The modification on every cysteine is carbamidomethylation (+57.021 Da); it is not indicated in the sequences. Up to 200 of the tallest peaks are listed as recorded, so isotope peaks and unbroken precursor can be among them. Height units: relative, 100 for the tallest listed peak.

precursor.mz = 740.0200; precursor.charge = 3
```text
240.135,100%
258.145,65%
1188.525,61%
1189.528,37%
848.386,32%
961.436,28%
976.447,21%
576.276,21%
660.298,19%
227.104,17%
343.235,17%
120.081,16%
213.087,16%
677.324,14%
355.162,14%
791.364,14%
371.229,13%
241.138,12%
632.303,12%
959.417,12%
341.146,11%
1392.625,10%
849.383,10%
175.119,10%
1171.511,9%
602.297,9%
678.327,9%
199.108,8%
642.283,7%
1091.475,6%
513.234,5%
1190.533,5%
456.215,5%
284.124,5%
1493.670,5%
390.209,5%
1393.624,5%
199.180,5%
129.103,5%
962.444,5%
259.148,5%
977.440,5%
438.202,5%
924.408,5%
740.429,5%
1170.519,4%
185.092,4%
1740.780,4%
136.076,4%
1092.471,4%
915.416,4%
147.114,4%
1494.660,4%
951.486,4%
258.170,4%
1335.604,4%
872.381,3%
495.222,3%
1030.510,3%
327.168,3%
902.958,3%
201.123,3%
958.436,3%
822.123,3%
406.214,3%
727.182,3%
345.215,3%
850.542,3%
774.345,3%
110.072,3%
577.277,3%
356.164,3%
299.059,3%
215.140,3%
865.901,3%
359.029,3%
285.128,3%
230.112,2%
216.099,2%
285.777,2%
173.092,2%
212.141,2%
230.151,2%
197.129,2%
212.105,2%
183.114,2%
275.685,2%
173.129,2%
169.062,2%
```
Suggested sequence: GSLIPEGATGFPDQGNTGENTR 99%
Elemental formula: C92H144N28O36
Calculated mass: 2217.0298 Da
Mass error: +3.8 ppm
Bonds covered: 14 of 21
Protein: Dedicator of cytokinesis protein 11 (DOCK11, Q5JSL3)
Protein positions: 1239-1260
Species: Homo sapiens
Order taken from the database: G1-L3, P5-A8, G18-E19, N20-T21
Annotation: 175.119 -> y1, 390.209 -> y3, 576.276 -> y5, 677.324 -> y6, 791.364 -> y7, 848.386 -> y8, 976.447 -> y9, 1091.475 -> y10, 1188.525 -> y11, 1335.604 -> y12, 1392.625 -> y13, 1493.670 -> y14, 924.408 -> y18²⁺, 258.145 -> b3, 371.229 -> b4, 1030.510 -> b11, 660.298 -> y6-NH3, 774.345 -> y7-NH3, 958.436 -> y9-H2O, 959.417 -> y9-NH3, 1170.519 -> y11-H2O, 1171.511 -> y11-NH3, 915.416 -> y18-H2O²⁺, 240.135 -> b3-H2O, 230.151 -> a3, 343.235 -> a4, 173.092 -> internal-AT, 173.129 -> internal-SL-CO, 183.114 -> internal-SL-H2O, 185.092 -> internal-PD-CO, 199.108 -> internal-PE-CO, 201.123 -> internal-SL, 212.105 -> internal-GAT-H2O, 213.087 -> internal-PD, 216.099 -> internal-NT, 227.104 -> internal-PE, 230.112 -> internal-GAT, 284.124 -> internal-PEG, 341.146 -> internal-PDQ, 355.162 -> internal-PEGA, 513.234 -> internal-PEGATG, 120.081 -> immonium F, 241.138 -> b3-H2O+i, 259.148 -> b3+i, 356.164 -> internal-PEGA+i, 577.277 -> y5+i, 678.327 -> y6+i, 849.383 -> y8+i, 1092.471 -> y10+i, 1189.528 -> y11+i, 1190.533 -> y11+2i, 1393.624 -> y13+i

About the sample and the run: Sampled organism(s): Homo sapiens. The proteins were cleaved with trypsin. Fragmentation used: HCD.